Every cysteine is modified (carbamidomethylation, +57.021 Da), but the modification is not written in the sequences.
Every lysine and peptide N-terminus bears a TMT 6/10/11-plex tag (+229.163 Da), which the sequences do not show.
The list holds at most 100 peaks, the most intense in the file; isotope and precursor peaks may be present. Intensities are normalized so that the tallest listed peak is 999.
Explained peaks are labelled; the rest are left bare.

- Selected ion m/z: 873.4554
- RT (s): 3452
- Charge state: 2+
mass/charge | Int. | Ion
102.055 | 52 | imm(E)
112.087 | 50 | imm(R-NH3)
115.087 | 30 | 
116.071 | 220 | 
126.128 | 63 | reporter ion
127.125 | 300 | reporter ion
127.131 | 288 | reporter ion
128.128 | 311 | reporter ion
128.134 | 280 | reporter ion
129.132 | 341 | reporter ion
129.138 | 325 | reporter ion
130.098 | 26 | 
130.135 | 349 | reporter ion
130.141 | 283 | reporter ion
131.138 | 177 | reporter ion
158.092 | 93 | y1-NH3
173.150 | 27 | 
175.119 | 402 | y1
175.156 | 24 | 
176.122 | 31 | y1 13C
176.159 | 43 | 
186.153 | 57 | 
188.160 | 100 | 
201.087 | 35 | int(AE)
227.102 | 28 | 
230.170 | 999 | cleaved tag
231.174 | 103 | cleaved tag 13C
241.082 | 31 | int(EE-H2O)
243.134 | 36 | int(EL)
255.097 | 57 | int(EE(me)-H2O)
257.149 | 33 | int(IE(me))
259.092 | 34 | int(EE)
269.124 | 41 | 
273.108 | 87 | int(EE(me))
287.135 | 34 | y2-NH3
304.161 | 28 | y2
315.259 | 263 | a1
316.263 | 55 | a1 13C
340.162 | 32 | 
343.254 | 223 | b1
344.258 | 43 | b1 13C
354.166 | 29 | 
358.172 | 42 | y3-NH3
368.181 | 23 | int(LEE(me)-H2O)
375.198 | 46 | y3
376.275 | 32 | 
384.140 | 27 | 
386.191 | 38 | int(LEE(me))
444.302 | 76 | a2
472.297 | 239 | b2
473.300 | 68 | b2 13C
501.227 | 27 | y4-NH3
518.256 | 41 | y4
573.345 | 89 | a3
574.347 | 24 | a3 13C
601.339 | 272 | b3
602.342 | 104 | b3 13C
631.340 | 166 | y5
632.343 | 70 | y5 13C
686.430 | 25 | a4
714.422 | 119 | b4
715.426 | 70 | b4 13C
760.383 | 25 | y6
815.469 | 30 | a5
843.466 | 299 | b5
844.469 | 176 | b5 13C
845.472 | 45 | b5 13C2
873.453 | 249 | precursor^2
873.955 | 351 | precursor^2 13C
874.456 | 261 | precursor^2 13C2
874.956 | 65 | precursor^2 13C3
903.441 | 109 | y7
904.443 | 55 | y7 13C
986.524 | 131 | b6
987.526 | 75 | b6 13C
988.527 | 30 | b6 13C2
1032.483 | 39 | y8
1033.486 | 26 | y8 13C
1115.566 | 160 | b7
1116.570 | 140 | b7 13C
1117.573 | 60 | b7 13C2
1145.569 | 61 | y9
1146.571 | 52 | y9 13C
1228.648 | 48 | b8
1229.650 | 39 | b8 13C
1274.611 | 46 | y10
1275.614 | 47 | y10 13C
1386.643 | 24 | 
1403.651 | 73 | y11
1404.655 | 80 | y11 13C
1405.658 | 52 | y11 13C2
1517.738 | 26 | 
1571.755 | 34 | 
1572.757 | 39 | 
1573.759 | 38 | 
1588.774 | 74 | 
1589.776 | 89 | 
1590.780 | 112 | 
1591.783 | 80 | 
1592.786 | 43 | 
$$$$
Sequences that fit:
- IEELEE(me)EIE(me)AER, low
- IEELEE(me)ELE(me)AER, low
The I/L forms fit the peaks equally well.

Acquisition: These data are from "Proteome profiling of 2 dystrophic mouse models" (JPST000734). Sample: Mus musculus. Recorded for this sample: strain: C57BL/6 background; material: tibialis anterior muscle; health: mixed: healthy and Duchenne muscular dystrophy models; time: 16 weeks of age; multiplexed genotypes: wild type, mdx, mdx52 (3 mice each); fraction: IEF fraction 16. Digestion protease: trypsin. The fragmentation method was HCD, and the measurements were made on Q Exactive.